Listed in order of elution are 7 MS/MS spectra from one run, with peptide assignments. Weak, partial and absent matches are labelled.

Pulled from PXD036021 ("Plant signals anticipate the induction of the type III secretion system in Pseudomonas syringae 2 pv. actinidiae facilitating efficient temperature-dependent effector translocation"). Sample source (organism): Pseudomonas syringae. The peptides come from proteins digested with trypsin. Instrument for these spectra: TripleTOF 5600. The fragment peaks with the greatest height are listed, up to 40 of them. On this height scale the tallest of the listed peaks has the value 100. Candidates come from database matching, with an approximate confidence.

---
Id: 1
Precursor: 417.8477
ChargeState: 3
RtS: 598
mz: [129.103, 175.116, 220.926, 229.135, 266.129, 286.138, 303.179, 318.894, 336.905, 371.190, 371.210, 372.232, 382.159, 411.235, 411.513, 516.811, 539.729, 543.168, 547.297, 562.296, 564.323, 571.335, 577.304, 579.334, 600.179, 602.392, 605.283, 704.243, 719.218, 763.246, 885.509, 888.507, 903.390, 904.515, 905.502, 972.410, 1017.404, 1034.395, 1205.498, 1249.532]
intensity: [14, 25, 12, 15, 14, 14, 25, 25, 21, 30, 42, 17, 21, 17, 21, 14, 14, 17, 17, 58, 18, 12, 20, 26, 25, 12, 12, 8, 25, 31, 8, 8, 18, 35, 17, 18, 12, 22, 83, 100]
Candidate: no confident match

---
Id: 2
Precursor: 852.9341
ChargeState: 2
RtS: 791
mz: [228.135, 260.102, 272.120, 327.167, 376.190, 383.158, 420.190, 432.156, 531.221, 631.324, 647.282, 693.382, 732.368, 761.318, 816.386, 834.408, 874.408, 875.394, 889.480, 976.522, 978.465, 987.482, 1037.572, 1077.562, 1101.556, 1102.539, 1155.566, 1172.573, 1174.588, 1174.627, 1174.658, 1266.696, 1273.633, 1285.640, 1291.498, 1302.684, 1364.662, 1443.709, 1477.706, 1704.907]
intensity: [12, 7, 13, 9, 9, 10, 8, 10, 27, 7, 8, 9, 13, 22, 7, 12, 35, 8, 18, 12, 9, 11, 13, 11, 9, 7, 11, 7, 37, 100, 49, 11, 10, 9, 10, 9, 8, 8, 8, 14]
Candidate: VGDMQPTSPVFAVGGSR (prob. 90%)
Calculated monoisotopic mass: 1703.8301 Da
Order taken from the database: V1-D3, P9-V13, S16-R17
Peak annotations: 376.190 = y4, 889.480 = y9, 976.522 = y10, 1077.562 = y11, 1174.627 = y12, 1302.684 = y13, 272.120 = b3, 531.221 = b5, 1443.709 = b15, 1285.640 = y13-NH3, 228.135 = int AVG, 327.167 = int QPT, 432.156 = int GDMQ

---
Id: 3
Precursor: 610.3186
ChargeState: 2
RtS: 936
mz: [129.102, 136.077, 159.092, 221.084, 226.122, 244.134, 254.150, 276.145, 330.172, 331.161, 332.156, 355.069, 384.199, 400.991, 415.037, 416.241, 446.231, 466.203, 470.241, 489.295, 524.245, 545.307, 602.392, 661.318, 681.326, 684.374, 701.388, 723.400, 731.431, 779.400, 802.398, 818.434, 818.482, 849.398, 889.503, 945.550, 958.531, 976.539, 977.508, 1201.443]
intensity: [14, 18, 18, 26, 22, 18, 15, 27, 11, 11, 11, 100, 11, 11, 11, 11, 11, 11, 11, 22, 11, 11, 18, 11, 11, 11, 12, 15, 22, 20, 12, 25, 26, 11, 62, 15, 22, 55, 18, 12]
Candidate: unknown

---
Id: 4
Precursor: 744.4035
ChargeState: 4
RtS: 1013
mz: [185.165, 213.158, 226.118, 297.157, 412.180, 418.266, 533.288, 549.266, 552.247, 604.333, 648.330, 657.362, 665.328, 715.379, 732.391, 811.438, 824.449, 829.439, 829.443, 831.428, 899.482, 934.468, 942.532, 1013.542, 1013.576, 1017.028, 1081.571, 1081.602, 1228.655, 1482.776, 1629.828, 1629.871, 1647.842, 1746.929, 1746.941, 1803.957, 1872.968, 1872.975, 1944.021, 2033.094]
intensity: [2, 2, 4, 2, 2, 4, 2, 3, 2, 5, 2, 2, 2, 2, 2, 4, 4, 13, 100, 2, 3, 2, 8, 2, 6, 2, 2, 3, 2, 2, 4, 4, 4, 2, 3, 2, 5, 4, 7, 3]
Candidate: unknown

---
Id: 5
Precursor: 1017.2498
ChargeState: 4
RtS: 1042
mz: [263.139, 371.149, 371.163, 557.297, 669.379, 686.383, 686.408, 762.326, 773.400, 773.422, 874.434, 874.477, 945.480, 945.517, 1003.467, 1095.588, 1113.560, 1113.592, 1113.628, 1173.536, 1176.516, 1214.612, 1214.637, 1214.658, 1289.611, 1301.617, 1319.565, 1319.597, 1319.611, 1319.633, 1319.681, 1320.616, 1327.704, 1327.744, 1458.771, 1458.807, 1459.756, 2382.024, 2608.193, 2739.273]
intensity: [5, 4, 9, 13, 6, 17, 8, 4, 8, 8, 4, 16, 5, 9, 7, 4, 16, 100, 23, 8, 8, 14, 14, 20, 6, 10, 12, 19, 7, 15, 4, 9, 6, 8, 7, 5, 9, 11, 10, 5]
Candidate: FVVGH[Oxidation]LC[Carbamidomethyl]SSSTQPASDIYEDEGIIMVTPAATSPEITAR (prob. 60%)
Peak annotations: 686.383 = y6, 773.422 = y7, 874.477 = y8, 945.517 = y9, 1113.592 = y11, 557.297 = y11^2, 1214.637 = y12, 669.379 = b6, 1003.467 = b9, 1319.611 = b12, 1095.588 = y11-H2O, 1173.536 = b11-H2O, 1301.617 = b12-H2O, 1320.616 = b12 iso1

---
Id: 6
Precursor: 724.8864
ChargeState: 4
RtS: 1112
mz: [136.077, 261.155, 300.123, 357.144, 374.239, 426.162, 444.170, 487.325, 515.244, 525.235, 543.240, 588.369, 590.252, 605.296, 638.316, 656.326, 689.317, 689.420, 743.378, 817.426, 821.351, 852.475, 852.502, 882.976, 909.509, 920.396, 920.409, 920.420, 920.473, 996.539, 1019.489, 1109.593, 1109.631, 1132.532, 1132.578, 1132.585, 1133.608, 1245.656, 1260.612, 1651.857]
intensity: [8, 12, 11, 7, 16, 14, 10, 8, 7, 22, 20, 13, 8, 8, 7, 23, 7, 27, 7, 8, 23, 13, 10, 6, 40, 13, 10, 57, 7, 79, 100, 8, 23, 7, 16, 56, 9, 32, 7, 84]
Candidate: MAKPDDYVVLIPSDGSVISGYTTIINK (prob. 99%)
Calculated monoisotopic mass: 2895.4940 Da
Order taken from the database: M1-Y7, P12-V17, N26-K27
Peak annotations: 261.155 = y2, 374.239 = y3, 487.325 = y4, 588.369 = y5, 689.420 = y6, 852.475 = y7, 909.509 = y8, 996.539 = y9, 1109.631 = y10, 1651.857 = y16, 882.976 = y17^2, 821.351 = b7, 920.420 = b8, 1019.489 = b9, 1132.578 = b10, 1245.656 = b11, 817.426 = y16-H2O^2, 357.144 = int PSDG, 444.170 = int PSDGS, 543.240 = int PSDGSV, 689.317 = int PDDYVV, 136.077 = Y immonium

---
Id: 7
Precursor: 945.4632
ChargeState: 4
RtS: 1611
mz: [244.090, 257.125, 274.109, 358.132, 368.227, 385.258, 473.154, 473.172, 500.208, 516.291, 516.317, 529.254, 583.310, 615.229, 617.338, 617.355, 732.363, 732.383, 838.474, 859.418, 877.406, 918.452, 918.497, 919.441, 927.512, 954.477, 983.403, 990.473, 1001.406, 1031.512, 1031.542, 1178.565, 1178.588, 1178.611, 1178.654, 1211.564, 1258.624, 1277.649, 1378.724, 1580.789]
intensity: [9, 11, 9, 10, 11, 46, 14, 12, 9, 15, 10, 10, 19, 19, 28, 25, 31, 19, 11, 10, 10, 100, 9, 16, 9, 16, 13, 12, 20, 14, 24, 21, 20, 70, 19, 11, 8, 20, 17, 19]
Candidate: VNENDPTTTQPLVSPDFPVM[Oxidation]SDTVFIWDTMPLR (prob. 75%) or VNENDPTTTQPLVSP[Oxidation]DFPVMSDTVFIWDTMPLR (prob. 5%) or VNENDP[Oxidation]TTTQPLVSPDFPVMSDTVFIWDTMPLR (prob. 5%) or VNENDPTTTQP[Oxidation]LVSPDFPVMSDTVFIWDTMPLR (prob. 5%)
The site of the modification is ambiguous.
Peak annotations for the leading candidate: 385.258 = y3, 516.291 = y4, 617.338 = y5, 732.363 = y6, 918.452 = y7, 1031.542 = y8, 1178.611 = y9, 1277.649 = y10, 1378.724 = y11, 1580.789 = y13, 368.227 = y3-NH3